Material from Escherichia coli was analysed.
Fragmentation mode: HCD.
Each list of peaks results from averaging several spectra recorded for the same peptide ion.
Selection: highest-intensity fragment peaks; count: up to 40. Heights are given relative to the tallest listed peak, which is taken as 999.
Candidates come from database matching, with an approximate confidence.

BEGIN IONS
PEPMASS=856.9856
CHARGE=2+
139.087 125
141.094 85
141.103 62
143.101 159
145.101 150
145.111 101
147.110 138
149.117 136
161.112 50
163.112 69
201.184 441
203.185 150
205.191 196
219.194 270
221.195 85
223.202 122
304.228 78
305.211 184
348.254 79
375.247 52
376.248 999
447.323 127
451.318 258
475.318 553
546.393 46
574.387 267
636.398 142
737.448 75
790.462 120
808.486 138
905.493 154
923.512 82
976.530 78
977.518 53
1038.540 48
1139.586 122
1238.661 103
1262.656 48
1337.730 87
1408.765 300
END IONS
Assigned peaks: 451.318: y1 | 636.398: y3 | 737.448: y4 | 808.486: y5 | 923.512: y6 | 1038.540: y7 | 1139.586: y8 | 1238.661: y9 | 1337.730: y10 | 376.248: b1 | 475.318: b2 | 574.387: b3 | 790.462: b5 | 905.493: b6 | 976.530: b7 | 1262.656: b10 | 348.254: a1 | 447.323: a2 | 546.393: a3 | 305.211: intact tag | 977.518: b7 M+1
Best match: [+304.2054]-AVVTDDATGQK[+304.2054]
Estimated probability: 0.99
Modifications: an iTRAQ 8-plex tag on the N-terminus and an iTRAQ 8-plex tag on K11 | Monoisotopic mass: 1711.9566 Da | Intensity explained: 58% | Backbone bonds with an ion: 9 of 10